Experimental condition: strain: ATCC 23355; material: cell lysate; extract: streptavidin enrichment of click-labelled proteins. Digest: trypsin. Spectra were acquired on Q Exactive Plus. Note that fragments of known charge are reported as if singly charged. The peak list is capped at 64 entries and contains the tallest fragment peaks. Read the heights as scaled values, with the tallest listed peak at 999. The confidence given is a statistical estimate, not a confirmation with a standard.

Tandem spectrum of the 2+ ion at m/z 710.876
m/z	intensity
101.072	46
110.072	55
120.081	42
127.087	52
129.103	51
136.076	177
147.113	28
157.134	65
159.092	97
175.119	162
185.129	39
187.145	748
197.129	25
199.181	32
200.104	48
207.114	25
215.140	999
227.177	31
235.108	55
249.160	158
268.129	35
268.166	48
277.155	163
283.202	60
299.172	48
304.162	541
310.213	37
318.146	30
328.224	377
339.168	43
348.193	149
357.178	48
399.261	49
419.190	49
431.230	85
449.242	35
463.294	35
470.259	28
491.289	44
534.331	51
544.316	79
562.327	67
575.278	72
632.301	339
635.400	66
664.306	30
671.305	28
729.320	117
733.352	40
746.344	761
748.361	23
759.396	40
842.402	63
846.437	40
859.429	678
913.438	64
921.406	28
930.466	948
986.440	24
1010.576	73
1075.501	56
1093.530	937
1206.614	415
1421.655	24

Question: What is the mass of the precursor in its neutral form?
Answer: Applying (m/z − 1.00728) × 2 yields 1419.737 Da.

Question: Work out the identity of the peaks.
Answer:
215.14  b2
930.47  y9
1093.53  y10
746.34  y7
187.15  a2
859.43  y8
304.16  y2
1206.61  y11
328.22  b3
632.30  y6
136.08  Imm-Y
277.16  internal LY
175.12  y1
249.16  internal LY-CO
348.19  internal LYA
729.32  y7-NH3
544.32  b5-H2O
575.28  y5
562.33  b5
157.13  internal AI-CO
913.44  y9-NH3
842.40  y8-NH3
235.11  internal YA
534.33  a5
419.19  y3
299.17  internal AIN
491.29  b4
185.13  internal AI
310.21  b3-H2O
463.29  a4
199.18  internal LL-CO
227.18  internal LL
207.11  internal YA-CO
197.13  b2-H2O

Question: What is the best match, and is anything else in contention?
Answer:
#1 TLLYAINGGVDER | 99%

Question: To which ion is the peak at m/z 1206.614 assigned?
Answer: m/z 1206.614: y11, the last 11 residues (LYAINGGVDER), charge 1+.

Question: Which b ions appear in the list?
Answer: b2, b3, b4 and b5.